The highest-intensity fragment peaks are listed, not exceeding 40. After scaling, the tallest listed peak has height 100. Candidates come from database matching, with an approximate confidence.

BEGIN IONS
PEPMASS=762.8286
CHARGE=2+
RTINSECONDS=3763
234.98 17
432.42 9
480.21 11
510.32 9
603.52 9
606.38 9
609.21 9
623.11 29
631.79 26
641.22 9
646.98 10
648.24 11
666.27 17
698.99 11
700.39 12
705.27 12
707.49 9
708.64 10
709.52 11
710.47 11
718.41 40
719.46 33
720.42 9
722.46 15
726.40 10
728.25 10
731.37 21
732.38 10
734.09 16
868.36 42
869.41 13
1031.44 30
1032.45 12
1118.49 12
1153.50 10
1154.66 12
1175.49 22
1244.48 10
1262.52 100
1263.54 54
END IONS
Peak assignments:
1262.52	y12
1263.54	y12 iso1
868.36	y8
1031.44	y9
631.79	y12++
1175.49	y11
666.27	y6
869.41	y8 iso1
1032.45	y9 iso1
1118.49	y10
480.21	y4
648.24	y6-H2O
1244.48	y12-H2O
609.21	y5
First choice: YVSGSYDSGEGFEK, confident, 99%
PTMs: none | Theoretical neutral mass: 1523.6416 Da

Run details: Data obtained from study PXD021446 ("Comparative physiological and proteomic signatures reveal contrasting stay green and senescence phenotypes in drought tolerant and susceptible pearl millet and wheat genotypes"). Species listed for the study: Triticum aestivum and [Pennisetum] glaucum subsp. monodii. Sample conditions: extract: total protein, SDS-PAGE pre-fractionated, in-gel tryptic digest. Proteins were cut into peptides with trypsin. MS instrument: LTQ Orbitrap Elite | fragmentation: CID. Expect fragment mass errors of up to 0.5 m/z.